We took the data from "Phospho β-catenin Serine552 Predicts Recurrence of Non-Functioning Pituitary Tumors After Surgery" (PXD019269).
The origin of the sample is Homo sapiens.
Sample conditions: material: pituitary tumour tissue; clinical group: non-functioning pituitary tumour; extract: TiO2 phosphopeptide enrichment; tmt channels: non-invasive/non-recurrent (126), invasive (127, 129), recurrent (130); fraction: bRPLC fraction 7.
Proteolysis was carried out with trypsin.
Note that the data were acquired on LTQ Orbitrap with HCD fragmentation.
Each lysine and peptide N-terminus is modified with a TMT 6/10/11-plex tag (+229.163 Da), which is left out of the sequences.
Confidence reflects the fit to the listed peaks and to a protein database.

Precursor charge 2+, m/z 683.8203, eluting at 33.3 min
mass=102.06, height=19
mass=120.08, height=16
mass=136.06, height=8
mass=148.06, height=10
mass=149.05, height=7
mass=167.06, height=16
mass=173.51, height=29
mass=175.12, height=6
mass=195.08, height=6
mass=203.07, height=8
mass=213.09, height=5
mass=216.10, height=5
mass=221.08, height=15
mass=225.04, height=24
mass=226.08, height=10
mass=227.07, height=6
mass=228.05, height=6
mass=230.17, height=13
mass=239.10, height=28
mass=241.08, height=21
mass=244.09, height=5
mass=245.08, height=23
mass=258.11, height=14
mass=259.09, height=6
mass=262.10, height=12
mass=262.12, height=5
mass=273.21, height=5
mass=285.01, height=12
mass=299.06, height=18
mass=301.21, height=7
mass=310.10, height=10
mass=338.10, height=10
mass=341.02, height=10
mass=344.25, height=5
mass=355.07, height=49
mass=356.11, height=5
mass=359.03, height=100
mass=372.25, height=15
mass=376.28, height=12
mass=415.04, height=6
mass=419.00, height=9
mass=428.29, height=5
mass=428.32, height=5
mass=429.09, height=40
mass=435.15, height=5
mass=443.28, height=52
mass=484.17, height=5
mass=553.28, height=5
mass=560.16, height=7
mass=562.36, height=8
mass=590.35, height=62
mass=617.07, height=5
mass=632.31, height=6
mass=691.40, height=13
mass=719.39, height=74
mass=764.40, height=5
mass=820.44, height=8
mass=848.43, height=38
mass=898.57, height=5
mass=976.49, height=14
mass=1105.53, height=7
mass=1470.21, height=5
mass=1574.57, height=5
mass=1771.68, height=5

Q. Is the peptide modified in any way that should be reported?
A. No, there is none to report.

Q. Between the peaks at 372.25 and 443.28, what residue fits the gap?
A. A residue mass of 71.04, that of alanine (A), matches the observed gap of 71.03.

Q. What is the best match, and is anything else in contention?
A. AAAFEEQENE (99%)

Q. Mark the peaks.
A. [(148.06, "y1"), (262.10, "y2"), (301.21, "b1"), (372.25, "b2"), (443.28, "b3"), (590.35, "b4"), (719.39, "b5"), (848.43, "b6"), (976.49, "b7"), (1105.53, "b8"), (244.09, "y2-H2O"), (245.08, "y2-NH3"), (273.21, "a1"), (344.25, "a2"), (562.36, "a4"), (691.40, "a5"), (820.44, "a6"), (102.06, "Imm-E"), (120.08, "Imm-F"), (230.17, "whole tag")]

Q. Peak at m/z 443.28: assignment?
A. The peak at m/z 443.28 is the ion b3, which here means the first 3 residues (AAA), charge 1+.

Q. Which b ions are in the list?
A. b1, b2, b3, b4, b5, b6, b7 and b8.